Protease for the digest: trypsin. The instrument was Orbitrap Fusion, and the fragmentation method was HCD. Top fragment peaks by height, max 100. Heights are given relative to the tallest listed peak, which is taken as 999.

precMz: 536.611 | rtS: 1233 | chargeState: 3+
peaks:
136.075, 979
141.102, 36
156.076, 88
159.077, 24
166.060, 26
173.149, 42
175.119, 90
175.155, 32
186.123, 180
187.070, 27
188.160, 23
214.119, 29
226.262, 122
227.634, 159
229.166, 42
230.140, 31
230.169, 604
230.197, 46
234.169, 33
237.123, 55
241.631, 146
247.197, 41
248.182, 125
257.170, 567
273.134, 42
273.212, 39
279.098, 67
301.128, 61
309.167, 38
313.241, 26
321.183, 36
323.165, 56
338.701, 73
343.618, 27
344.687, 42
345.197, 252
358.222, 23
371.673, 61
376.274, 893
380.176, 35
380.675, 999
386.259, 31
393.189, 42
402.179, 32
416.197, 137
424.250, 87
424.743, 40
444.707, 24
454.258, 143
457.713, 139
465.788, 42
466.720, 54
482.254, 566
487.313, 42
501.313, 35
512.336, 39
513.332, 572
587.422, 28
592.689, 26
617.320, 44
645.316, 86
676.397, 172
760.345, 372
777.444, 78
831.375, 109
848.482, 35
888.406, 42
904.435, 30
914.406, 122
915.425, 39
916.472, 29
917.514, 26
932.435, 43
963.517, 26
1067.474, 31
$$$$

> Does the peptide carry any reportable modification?
Yes, it bears a TMT 6/10/11-plex tag on the N-terminus and a TMT 6/10/11-plex tag on K9.

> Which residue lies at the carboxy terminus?
K, lysine.

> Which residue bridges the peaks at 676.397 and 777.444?
Subtraction gives 101.047, which matches the residue mass of threonine (T) (101.048).

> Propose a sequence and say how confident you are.
- (+229.16)-DHYDATYHK(+229.16) - 99%

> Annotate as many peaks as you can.
136.08 Y immonium; 159.08 internal DA-CO; 187.07 internal DA; 230.17 tag ion; 241.63 b(2)^2; 257.17 y(2)^2; 273.13 internal HY-CO; 279.10 internal YD; 301.13 internal HY; 323.17 b(3)^2; 338.70 y(3)^2; 345.20 b(1); 371.67 b(4)-H2O^2; 376.27 y(1); 380.68 b(4)^2; 402.18 internal TYH; 416.20 b(5)^2; 424.74 y(5)^2; 454.26 a(2); 457.71 b(6)-H2O^2; 466.72 b(6)^2; 482.25 b(2); 513.33 y(2); 617.32 a(3); 645.32 b(3); 676.40 y(3); 760.35 b(4); 777.44 y(4); 831.38 b(5); 848.48 y(5); 904.44 a(6); 932.44 b(6); 963.52 y(6)